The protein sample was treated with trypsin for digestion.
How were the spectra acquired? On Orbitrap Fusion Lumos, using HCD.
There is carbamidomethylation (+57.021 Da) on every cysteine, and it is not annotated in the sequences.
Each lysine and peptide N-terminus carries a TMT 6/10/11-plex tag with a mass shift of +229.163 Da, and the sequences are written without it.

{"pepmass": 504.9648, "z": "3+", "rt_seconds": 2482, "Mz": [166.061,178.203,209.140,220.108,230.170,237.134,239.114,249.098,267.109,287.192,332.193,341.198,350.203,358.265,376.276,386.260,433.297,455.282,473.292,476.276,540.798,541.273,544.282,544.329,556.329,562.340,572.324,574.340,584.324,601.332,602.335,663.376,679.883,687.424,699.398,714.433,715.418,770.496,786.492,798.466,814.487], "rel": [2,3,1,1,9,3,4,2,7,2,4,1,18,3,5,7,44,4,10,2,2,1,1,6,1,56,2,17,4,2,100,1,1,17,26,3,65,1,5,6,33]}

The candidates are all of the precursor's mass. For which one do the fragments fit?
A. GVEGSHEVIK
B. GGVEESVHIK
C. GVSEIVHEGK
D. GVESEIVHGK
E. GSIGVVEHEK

Option C.

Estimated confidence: firm, 99%
Peak identities:
376.276 → y1
433.297 → y2
562.340 → y3
699.398 → y4
350.203 → y4++
798.466 → y5
287.192 → b1
386.260 → b2
473.292 → b3
602.335 → b4
715.418 → b5
814.487 → b6
476.276 → b7++
540.798 → b8++
544.329 → y3-H2O
341.198 → y4-H2O++
455.282 → b3-H2O
584.324 → b4-H2O
358.265 → a2
574.340 → a4
687.424 → a5
786.492 → a6
209.140 → int. VH-CO
237.134 → int. VH
239.114 → int. HE-CO
249.098 → int. HE-H2O
267.109 → int. HE
230.170 → tag ion